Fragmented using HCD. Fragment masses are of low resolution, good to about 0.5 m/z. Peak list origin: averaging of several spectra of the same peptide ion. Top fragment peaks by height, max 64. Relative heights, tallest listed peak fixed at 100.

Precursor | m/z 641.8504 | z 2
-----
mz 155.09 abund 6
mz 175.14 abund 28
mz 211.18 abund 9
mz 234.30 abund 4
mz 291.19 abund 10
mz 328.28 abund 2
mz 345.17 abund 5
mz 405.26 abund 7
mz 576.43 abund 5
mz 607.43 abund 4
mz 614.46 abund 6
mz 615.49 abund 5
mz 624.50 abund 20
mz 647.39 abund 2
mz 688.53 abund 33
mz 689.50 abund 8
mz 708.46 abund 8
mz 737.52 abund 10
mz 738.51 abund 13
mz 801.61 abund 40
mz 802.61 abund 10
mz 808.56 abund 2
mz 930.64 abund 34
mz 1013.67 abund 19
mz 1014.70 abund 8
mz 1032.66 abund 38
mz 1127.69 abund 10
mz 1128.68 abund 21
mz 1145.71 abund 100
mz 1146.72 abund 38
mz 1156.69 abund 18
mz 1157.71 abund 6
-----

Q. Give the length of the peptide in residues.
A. Residue count: 11.

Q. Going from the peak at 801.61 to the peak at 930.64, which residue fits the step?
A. The gap comes to 129.03. The residue that fits is glutamate (E), residue mass 129.04.

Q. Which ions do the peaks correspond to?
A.
175.14 → y1 +R
405.26 → y3 +MV
688.53 → y6 +LVA
801.61 → y7 +L
930.64 → y8 +E
1145.71 → y10 +NT
708.46 → b6
1013.67 → y9-H2O
1127.69 → y10-H2O
1128.68 → y10-NH3
234.30 → b2-H2O
689.50 → y6 iso1
802.61 → y7 iso1
1146.72 → y10 iso1

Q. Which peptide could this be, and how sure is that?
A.
#1 HNTELLVAMVR - confident

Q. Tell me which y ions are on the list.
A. y1, y3, y6, y7, y8 and y10.

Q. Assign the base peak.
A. Ion: y10. m/z: 1145.71. Corresponds to the last 10 residues (NTELLVAMVR), charge 1+.

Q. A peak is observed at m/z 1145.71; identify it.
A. The peak at m/z 1145.71 is assigned to y10, which represents the last 10 residues (NTELLVAMVR), charge 1+.